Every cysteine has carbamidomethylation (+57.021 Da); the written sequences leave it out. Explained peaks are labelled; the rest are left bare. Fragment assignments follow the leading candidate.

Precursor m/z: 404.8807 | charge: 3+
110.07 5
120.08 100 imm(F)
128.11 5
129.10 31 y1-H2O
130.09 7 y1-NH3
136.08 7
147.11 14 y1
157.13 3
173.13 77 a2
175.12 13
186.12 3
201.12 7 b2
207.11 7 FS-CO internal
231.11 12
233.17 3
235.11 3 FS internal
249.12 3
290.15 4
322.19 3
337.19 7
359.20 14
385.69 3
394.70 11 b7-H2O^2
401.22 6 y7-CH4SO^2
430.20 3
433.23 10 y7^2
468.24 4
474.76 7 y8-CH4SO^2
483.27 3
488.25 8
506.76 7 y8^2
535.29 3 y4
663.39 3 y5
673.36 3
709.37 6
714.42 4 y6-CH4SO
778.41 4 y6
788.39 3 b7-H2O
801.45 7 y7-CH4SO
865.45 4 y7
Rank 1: SLFSDKQM(+15.99)IK (prob. 0.99)
Calculated mass: 1211.6220 Da; Explained intensity: 74%; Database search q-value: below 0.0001; Protein's organism: Homo sapiens; Neutral mass: 1211.620 Da

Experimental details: The origin of the sample is Homo sapiens. The sample: material: integrin adhesion complexes from keratinocytes; time: 72 h culture; extract: DTBP-crosslinked integrin adhesion complex isolation, in-gel trypsin digestion. Enzyme used for proteolysis: trypsin. The mass spectrometer used for acquisition was Q Exactive HF.